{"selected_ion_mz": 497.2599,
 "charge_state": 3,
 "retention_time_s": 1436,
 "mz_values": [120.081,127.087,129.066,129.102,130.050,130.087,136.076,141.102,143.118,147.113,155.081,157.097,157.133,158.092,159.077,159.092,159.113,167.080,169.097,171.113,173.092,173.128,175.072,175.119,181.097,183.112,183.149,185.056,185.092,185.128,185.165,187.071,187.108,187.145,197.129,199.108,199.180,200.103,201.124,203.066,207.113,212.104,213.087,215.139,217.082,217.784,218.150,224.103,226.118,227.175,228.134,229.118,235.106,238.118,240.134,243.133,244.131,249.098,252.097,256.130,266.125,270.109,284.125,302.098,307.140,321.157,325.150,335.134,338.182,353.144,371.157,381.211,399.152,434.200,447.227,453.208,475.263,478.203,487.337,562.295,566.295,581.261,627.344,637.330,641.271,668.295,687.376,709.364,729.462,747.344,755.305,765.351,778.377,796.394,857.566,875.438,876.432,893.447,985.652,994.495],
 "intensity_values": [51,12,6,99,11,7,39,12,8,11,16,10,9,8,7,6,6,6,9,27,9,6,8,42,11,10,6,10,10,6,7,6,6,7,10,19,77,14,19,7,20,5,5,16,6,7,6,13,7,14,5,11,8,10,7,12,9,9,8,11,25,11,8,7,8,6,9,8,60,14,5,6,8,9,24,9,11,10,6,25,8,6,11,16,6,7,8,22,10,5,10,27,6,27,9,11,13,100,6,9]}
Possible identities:
  LLDGPTPSFSGDRK	99%
Modifications: none | Formula: C65H104N18O22 | Theoretical neutral mass: 1488.7573 Da | Mass error: +0.4 ppm | Intensity explained: 38% | Bond coverage: 8 of 13 | From protein: 6-phosphogluconate dehydrogenase, decarboxylating (AA0117_g11404, A0A177D5X7) | Observed mass: 1488.758 Da | Order taken from the database: D3-P5, G11-R13
Ions assigned: 120.081 imm. F; 129.102 y1-H2O; 130.087 y1-NH3; 147.113 y1; 199.180 a2; 227.175 b2; 238.118 int. GPT-H2O; 256.130 int. GPT; 270.109 int. DGP; 371.157 int. DGPT; 381.211 b4-H2O; 447.227 y8++; 475.263 y4; 562.295 y5; 709.364 y6; 778.377 y7-H2O; 796.394 y7; 875.438 y8-H2O; 893.447 y8; 994.495 y9

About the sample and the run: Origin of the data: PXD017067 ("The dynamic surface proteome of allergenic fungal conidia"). Sample conditions: organism: Alternaria alternata; material: resting conidia. Proteins were proteolysed with trypsin. Acquisition instrument: Q Exactive.